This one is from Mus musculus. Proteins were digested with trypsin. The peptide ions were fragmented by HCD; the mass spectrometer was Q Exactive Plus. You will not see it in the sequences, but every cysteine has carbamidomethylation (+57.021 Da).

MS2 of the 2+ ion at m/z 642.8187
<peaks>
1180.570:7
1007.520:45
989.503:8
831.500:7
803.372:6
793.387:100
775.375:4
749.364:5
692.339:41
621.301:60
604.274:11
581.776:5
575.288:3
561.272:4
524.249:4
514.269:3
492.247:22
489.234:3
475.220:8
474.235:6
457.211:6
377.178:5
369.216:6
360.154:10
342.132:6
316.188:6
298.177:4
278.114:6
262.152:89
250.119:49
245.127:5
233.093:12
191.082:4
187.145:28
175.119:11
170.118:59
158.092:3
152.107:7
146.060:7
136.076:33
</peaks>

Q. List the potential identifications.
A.
- NYK(hib)TAPFDSR (confidence 90%)

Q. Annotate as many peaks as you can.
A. {"793.39": "y7", "262.15": "y2", "621.30": "y5", "250.12": "a2", "1007.52": "y8", "692.34": "y6", "136.08": "immonium Y", "492.25": "b3", "175.12": "y1", "604.27": "y5-17", "360.15": "y3-17", "475.22": "b3-17", "989.50": "y8-18", "278.11": "b2", "474.24": "b3-18", "316.19": "internal K(hib)T", "245.13": "y2-17", "377.18": "y3", "775.38": "y7-18", "524.25": "y4", "298.18": "internal K(hib)T-18", "158.09": "y1-17", "575.29": "b4-18"}